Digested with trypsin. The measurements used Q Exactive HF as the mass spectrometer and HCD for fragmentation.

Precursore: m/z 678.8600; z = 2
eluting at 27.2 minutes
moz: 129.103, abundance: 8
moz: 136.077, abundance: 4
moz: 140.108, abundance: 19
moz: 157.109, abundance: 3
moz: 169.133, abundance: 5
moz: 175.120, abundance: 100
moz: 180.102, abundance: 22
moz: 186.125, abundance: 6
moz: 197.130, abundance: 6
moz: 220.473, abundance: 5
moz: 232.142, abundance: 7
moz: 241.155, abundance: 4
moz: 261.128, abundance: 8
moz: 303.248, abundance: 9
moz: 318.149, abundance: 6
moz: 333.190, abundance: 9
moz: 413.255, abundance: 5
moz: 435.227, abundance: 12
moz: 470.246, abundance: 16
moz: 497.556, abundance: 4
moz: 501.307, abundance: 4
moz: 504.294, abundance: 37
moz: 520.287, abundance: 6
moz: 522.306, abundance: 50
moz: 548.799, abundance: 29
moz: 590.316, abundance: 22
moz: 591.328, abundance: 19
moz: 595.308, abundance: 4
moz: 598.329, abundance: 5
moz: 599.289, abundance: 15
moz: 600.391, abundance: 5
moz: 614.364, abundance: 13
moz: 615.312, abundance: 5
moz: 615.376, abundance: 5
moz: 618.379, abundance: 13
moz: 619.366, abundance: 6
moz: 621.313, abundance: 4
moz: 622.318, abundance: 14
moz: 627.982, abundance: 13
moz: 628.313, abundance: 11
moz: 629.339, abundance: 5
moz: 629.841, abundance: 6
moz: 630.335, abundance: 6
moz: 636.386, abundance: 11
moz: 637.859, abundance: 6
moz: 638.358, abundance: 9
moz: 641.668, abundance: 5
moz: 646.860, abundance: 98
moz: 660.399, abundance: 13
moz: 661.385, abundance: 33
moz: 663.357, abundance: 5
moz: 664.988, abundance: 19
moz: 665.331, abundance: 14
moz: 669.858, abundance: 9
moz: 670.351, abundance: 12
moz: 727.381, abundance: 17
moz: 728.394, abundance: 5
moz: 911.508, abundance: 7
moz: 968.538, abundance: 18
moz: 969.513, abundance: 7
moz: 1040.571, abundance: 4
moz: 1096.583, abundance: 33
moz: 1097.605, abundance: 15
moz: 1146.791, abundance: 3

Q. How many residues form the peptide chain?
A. 12 residues in total.

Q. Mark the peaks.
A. 175.120 (y1) | 646.860 (parent-CH4SO^2) | 1096.583 (y10) | 548.799 (y10^2) | 590.316 (y11-CH4SO^2) | 968.538 (y8) | 727.381 (y6) | 470.246 (y4) | 599.289 (y5) | 622.318 (y11^2) | 670.351 (parent-NH3^2) | 435.227 (b8-H2O^2) | 669.858 (parent-H2O^2) | 333.190 (y3) | 261.128 (b2) | 232.142 (y2) | 911.508 (y7) | 318.149 (b3) | 630.335 (b6) | 197.130 (b2-CH4SO) | 520.287 (y9^2) | 157.109 (y1-H2O)

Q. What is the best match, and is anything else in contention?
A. LM[Oxidation]GAGK[Propionyl]KEHTGR (90%)

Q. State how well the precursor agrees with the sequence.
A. The expected m/z is 678.8563, making the error +5.5 ppm.

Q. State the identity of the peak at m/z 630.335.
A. m/z 630.335 corresponds to b6, i.e. the first 6 residues (LMGAGK), charge 1+.

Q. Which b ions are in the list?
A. b2, b3 and b6.